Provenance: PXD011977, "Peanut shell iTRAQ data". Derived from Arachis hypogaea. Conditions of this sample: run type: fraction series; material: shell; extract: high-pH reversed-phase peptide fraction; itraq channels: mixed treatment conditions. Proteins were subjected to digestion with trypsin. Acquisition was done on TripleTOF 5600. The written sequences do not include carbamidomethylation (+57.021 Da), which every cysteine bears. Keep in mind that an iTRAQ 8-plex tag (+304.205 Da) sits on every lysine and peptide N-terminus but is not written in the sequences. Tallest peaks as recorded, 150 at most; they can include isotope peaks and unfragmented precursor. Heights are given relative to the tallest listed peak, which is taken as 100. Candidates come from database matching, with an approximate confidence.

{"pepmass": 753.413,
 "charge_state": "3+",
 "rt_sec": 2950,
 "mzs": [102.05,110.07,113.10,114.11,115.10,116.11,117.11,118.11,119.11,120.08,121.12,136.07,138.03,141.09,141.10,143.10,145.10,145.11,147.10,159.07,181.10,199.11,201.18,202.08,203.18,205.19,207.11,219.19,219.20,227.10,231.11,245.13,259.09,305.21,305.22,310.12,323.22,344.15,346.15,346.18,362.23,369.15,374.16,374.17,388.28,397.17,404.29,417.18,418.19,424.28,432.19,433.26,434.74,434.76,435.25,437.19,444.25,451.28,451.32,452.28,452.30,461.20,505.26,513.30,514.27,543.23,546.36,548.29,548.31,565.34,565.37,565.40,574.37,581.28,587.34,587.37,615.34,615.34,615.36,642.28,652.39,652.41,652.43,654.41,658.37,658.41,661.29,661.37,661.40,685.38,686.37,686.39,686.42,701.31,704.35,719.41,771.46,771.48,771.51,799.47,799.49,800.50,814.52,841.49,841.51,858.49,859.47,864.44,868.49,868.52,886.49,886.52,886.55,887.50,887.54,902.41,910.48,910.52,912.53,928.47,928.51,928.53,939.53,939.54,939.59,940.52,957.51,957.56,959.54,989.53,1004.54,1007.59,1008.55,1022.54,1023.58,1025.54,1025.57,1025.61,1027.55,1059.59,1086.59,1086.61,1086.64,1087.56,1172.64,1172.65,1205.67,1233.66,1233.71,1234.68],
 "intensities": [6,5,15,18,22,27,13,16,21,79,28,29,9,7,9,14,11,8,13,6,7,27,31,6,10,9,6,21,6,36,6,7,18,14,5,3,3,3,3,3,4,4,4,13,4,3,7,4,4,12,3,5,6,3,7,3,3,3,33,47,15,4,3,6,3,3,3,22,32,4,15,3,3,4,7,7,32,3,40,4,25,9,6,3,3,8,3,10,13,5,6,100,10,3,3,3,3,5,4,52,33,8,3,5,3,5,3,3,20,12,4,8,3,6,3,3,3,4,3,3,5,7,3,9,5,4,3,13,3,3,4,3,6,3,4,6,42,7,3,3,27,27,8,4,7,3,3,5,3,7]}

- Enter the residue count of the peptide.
  Its length is 14 residues.

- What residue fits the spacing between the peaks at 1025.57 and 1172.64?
  Here the gap is 147.07, a match for phenylalanine (F) with its residue mass of 147.07.

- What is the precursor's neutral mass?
  2257.217 Da [(m/z − 1.00728) × 3].

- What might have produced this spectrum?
  FYAISAEFPEFSNK, 0.99

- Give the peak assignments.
  reporter (113.10); reporter (114.11); reporter (115.10); reporter (116.11); reporter (117.11); reporter (118.11); reporter (119.11); reporter (121.12); internal EFP (374.17); a1+ (424.28); y1+ (451.32); b1+ (452.28); y6++ (513.30); y2+ (565.37); a2+ (587.34); b2+ (615.34); y3+ (652.39); b3+ (686.39); a4+ (771.48); b4+ (799.47); b5-H2O+ (868.49); b5+ (886.49); y5+ (928.51); b6-H2O+ (939.54); y6-NH3+ (1008.55); y6+ (1025.57); b7+ (1086.59); y7+ (1172.64); b8+ (1233.66)

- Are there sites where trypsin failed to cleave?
  No missed sites.

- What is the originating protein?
  Calreticulin (Ahy_A09g044816, A0A445BKU9), residues 79 to 92; the same sequence is also encoded elsewhere (other genes: 1).

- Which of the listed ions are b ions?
  b1, b2, b3, b4, b5, b7 and b8.

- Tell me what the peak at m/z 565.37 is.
  m/z 565.37 is assigned as y2+, that is, the last 2 residues (NK), charge 1+.